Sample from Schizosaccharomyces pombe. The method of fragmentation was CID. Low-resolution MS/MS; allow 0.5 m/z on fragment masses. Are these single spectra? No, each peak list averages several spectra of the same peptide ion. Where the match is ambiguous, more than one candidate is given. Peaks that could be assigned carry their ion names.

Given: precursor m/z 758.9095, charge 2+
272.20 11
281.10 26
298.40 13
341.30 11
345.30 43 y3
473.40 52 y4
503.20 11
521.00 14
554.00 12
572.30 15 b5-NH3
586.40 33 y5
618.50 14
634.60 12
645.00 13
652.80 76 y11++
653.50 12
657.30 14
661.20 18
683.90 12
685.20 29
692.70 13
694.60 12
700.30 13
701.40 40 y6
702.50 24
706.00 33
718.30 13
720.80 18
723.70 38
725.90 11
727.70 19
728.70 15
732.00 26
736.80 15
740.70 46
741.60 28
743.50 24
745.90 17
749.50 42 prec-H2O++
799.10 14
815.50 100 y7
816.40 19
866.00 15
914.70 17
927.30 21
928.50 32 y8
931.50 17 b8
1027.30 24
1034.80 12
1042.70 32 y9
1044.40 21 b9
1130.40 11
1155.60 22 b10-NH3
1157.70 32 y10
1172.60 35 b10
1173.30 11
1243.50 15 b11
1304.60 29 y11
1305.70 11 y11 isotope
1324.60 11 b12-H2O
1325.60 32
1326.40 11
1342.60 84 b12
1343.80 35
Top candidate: LVFDNLNDLQAVR
Confidence: 99%
Modifications: none
Species: Schizosaccharomyces pombe
Order not shown by the fragments: L1-V2